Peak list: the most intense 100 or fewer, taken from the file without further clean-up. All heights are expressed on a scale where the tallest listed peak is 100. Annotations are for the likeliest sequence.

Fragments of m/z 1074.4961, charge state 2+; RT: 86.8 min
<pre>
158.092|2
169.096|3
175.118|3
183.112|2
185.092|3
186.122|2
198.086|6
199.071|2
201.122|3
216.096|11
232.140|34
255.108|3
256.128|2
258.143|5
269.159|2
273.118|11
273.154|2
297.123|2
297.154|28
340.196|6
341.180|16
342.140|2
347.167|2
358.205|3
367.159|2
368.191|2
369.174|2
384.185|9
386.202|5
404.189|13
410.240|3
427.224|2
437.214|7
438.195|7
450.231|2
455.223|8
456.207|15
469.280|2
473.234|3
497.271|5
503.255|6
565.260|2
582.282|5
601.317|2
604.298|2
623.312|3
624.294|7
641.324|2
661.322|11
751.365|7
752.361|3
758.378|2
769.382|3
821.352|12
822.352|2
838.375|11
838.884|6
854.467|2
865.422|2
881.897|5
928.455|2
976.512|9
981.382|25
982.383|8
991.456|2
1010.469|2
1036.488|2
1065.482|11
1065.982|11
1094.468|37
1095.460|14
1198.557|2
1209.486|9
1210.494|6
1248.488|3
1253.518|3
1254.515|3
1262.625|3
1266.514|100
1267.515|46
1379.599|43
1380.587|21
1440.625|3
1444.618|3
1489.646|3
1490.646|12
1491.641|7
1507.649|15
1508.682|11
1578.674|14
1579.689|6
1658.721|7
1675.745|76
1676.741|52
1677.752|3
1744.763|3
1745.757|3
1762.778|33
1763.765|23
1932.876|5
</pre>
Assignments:
158.09 → y1-NH3+
169.10 → int(PA)
175.12 → y1+
183.11 → int(IS-H2O)
185.09 → int(SP)
198.09 → b2-H2O+
199.07 → b2-NH3+
201.12 → int(IS)
216.10 → b2+
232.14 → y2+
255.11 → b3-H2O+
256.13 → int(SPA)
258.14 → int(SGI)
273.12 → b3+
297.15 → int(PAQ)
347.17 → y3+
358.21 → a4+
368.19 → b4-H2O+
369.17 → b4-NH3+
384.19 → int(SPAQ)
386.20 → b4+
404.19 → y4+
410.24 → int(PAQI)
455.22 → b5-H2O+
456.21 → b5-NH3+
473.23 → b5+
503.26 → y5+
582.28 → int(PAQIGD)
604.30 → y6+
623.31 → b7-H2O+
624.29 → b7-NH3+
641.32 → b7+
661.32 → y7+
751.37 → b8-H2O+
769.38 → b8+
821.35 → y8+
822.35 → y8+ isotope
838.38 → y16++
838.88 → y16++ isotope
881.90 → y17++
981.38 → y9+
982.38 → y9+ isotope
1010.47 → y20++
1065.48 → parent-H2O++
1065.98 → parent-H2O++ isotope
1094.47 → y10+
1209.49 → y11+
1210.49 → y11+ isotope
1266.51 → y12+
1267.52 → y12+ isotope
1379.60 → y13+
1489.65 → y14-H2O+
1490.65 → y14-NH3+
1491.64 → y14-NH3+ isotope
1507.65 → y14+
1658.72 → y16-NH3+
1675.75 → y16+
1676.74 → y16+ isotope
1677.75 → y16+ 2nd isotope
1744.76 → y17-H2O+
1745.76 → y17-H2O+ isotope
1762.78 → y17+
1932.88 → y19+
Proposed sequence: QSGISPAQIGDIC(cam)C(cam)GTVGDGR
ID confidence: secure
PTMs: carbamidomethylation on C13 and carbamidomethylation on C14 | Calculated monoisotopic mass: 2146.9736 Da | Precursor error: +1.9 ppm | Bonds covered: 19 of 20

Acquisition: Derived from Mytilus edulis. Sample conditions: material: digestive gland mitochondria; extract: phosphoprotein enrichment; treatment: hypoxia-reoxygenation (10 min anoxia, 15 min reoxygenation). Digestion of the proteins employed trypsin. What were the spectra measured on? Q Exactive.